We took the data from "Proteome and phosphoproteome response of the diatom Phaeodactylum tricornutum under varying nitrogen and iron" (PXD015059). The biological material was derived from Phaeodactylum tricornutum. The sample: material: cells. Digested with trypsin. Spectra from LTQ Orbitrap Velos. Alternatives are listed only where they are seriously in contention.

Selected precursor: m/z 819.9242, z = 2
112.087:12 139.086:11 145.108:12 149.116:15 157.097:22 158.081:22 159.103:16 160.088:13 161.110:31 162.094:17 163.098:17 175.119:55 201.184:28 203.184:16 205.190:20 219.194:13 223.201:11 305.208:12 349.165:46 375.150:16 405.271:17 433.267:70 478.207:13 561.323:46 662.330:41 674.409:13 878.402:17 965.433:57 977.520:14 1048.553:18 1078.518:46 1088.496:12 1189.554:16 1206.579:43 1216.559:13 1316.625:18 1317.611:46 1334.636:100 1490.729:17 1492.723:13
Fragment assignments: [(175.119, "y1"), (349.165, "y3"), (478.207, "y4"), (662.330, "y6"), (878.402, "y8"), (965.433, "y9"), (1078.518, "y10"), (1206.579, "y11"), (433.267, "b1"), (561.323, "b2"), (674.409, "b3"), (977.520, "b6"), (1048.553, "b7"), (1189.554, "y11-NH3"), (405.271, "a1"), (375.150, "int(SSEA)"), (112.087, "imm(R-NH3)")]
Plausible peptides: {"[iTRAQ8plex]-QQISSEALEACR": 0.99}
Molecular formula: C60[13C]7H115N20[15N]O24S
Mass error: -0.7 ppm
Explained intensity: 52%
Bonds covered: 9 of 11
Residues whose order the peaks leave open: S5-E6, A10-C11